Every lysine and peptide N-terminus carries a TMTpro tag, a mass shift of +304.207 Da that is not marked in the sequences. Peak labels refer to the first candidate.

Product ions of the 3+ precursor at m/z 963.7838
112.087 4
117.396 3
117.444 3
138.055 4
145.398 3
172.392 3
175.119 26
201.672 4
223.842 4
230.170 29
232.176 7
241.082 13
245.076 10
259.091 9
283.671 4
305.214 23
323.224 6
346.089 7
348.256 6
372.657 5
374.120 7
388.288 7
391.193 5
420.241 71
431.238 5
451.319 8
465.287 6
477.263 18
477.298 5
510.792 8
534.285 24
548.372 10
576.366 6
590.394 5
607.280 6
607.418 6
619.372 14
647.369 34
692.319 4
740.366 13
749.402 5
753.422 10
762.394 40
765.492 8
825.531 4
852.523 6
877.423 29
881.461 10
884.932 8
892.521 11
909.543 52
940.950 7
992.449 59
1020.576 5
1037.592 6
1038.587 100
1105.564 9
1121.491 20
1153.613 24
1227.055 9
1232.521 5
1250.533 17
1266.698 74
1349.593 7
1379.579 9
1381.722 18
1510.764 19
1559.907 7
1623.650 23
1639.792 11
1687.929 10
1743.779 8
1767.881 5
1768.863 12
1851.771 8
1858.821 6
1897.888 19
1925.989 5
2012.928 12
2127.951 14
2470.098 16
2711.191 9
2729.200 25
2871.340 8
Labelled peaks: 175.119 y1 +R, 607.418 y2 +K, 765.492 y4 +GT, 852.523 y5 +S, 909.543 y6 +G, 1038.587 y7 +E, 1153.613 y8 +D, 1266.698 y9 +L, 1381.722 y10 +D, 1510.764 y11 +E, 1768.863 y13 +EE, 884.932 y13 2+, 1897.888 y14 +E, 2012.928 y15 +D, 2127.951 y16 +D, 2470.098 y20, 420.241 b1 +D, 477.263 b2 +G, 534.285 b3 +G, 647.369 b4 +L, 762.394 b5 +D, 877.423 b6 +D, 992.449 b7 +D, 1121.491 b8 +E, 1250.533 b9 +E, 1379.579 b10 +E, 1623.650 b12 +ED, 1851.771 b14 +LD, 590.394 y2-NH3, 892.521 y6-NH3, 1020.576 y7-H2O, 510.792 y7-H2O 2+, 1232.521 b9-H2O, 1349.593 b20-NH3 2+, 619.372 a4, 241.082 EE-H2O internal, 245.076 DE internal, 259.091 EE internal, 346.089 DDD internal, 374.120 DEE internal, 112.087 imm R-NH3, 305.214 whole tag
Ranking:
1. DGGLDDDEEEEDLDEGSGTKR	99%
Chemical formula: C104[13C]14H187N27[15N]4O52; Monoisotopic mass: 2888.3292 Da; Error: +0.1 ppm; Explained intensity: 74%; Source protein: General transcription factor 3C polypeptide 1 (Gtf3c1, Q8K284); Residues: 1603-1623; Organism: Mus musculus

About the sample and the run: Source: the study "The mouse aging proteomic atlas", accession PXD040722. Organism(s): Mus musculus. Recorded for this sample: strain: C57BL/6J; genotype: wild type; mixed in run: ages 6, 15, 24 and 30 months. The sample was digested using trypsin. Spectrometer: Orbitrap Fusion Lumos.